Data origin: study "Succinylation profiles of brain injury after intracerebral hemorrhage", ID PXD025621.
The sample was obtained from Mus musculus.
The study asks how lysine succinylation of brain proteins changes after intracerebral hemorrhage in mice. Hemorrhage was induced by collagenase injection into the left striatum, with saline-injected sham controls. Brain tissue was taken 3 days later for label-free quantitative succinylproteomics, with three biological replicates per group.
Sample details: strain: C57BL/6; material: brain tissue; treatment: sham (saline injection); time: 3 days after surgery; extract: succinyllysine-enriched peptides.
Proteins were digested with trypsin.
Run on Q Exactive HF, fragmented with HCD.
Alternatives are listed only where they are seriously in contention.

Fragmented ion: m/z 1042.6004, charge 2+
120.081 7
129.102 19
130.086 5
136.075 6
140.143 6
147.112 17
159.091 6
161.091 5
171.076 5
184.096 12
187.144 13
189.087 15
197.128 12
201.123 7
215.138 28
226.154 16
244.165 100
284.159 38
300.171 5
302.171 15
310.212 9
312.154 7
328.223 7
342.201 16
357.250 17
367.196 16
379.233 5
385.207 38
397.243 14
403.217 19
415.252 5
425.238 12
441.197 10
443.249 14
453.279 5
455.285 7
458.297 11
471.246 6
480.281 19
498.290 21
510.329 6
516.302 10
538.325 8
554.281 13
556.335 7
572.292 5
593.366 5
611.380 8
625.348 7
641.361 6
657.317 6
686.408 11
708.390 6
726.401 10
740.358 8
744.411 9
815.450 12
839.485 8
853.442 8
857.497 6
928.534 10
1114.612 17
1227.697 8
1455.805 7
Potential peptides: {"TSLTLLDLIWLEK[+100.0160]TIPK": "99%"}
Modified residues: succinylation on K13
Formula: C98H162N20O29
Cleavages seen: 15 of 16
Precursor neutral mass: 2083.186 Da
Peak annotations: 147.112 y1, 244.165 y2, 357.250 y3, 458.297 y4, 686.408 y5, 815.450 y6, 928.534 y7, 1114.612 y8, 1227.697 y9, 1455.805 y11, 189.087 b2, 302.171 b3, 403.217 b4, 516.302 b5, 744.411 b7, 857.497 b8, 129.102 y1-H2O, 130.086 y1-NH3, 226.154 y2-H2O, 171.076 b2-H2O, 284.159 b3-H2O, 385.207 b4-H2O, 498.290 b5-H2O, 611.380 b6-H2O, 726.401 b7-H2O, 839.485 b8-H2O, 161.091 a2, 187.144 internal-LT-CO, 197.128 internal-LT-H2O, 201.123 internal-SL, 215.138 internal-LT, 300.171 internal-IW, 310.212 internal-LTL-H2O, 328.223 internal-LTL, 342.201 internal-LLD, 415.252 internal-SLTL, 425.238 internal-K[+100.0160]TI-H2O, 443.249 internal-K[+100.0160]TI, 455.285 internal-LLDL, 471.246 internal-LEK[+100.0160], 572.292 internal-LEK[+100.0160]T, 159.091 imm. W